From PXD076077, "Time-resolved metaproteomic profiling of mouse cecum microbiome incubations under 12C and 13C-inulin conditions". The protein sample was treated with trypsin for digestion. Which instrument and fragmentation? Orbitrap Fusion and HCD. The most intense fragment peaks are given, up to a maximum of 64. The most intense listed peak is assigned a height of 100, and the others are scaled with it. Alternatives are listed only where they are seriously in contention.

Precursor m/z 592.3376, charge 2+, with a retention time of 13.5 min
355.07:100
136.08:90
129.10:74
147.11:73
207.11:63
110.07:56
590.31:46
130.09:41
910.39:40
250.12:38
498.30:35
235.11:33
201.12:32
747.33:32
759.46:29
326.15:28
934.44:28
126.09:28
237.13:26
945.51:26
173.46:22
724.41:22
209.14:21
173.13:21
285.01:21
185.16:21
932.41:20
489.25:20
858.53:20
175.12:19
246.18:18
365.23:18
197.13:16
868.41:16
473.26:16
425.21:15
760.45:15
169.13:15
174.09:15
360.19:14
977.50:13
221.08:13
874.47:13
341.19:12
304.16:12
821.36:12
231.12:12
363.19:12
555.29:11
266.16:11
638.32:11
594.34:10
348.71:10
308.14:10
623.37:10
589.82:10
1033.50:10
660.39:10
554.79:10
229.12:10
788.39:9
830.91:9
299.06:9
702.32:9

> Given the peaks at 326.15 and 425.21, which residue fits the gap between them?
That is a gap of 99.06, so it matches valine (V) (residue mass 99.07).

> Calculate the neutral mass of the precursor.
In daltons, 1182.661, from (m/z − 1.00728) × 2.

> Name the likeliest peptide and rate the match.
TSHVVVVVSEK (99%)

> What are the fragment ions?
{"129.10": "y1-H2O", "147.11": "y1", "110.07": "immonium H", "130.09": "y1-NH3", "498.30": "y9^2+", "759.46": "y7", "326.15": "b3", "858.53": "y8", "425.21": "b4", "363.19": "y3", "308.14": "b3-H2O", "660.39": "y6"}